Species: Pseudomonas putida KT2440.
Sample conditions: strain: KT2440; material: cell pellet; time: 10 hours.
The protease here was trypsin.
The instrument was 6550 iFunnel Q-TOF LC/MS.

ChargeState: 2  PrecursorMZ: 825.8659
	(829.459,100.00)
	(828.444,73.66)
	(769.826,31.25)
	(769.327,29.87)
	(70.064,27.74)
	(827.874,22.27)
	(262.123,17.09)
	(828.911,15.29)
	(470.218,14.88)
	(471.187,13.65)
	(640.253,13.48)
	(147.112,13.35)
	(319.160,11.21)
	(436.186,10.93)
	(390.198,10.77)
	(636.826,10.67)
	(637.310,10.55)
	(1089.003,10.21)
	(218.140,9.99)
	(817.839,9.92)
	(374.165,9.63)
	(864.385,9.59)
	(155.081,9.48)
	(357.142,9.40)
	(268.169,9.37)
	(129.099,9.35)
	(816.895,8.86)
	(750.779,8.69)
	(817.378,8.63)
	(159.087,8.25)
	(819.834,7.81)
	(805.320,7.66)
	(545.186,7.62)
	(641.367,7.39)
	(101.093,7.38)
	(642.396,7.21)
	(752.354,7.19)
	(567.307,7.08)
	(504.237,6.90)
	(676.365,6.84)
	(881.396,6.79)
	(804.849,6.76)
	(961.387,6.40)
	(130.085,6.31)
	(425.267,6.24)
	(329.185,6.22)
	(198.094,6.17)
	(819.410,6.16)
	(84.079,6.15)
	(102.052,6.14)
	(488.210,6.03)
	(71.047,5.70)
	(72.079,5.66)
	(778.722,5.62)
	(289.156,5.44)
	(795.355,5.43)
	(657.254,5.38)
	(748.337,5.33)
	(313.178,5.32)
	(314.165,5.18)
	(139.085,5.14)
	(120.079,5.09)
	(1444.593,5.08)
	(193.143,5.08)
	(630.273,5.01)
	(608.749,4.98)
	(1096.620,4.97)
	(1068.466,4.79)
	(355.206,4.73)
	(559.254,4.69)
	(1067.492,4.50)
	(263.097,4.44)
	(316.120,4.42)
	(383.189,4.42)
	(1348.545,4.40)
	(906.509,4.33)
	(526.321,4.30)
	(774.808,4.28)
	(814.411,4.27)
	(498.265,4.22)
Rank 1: LPGSDNWETFNAGDK (99%)
Mods: none; Theoretical neutral mass: 1649.7322 Da; Precursor mass error: -9.0 ppm; Cleavages seen: 10 of 14; Source protein: Pyrimidine/purine nucleoside phosphorylase (ppnP, Q88F51); Location: 55-69; Order not fixed by the main ion series: P2-G3, S4-D5, T9-F10, G13-D14
Marked peaks:
70.064: P immonium
84.079: K-NH3 immonium
120.079: F immonium
130.085: y1-NH3
147.112: y1
268.169: b3
319.160: y3
390.198: y4
470.218: b5
504.237: y5
640.253: y11-NH3²⁺
752.354: y7
769.327: y14²⁺
769.826: y14²⁺ isotope
864.385: y8-NH3
881.396: y8
1067.492: y9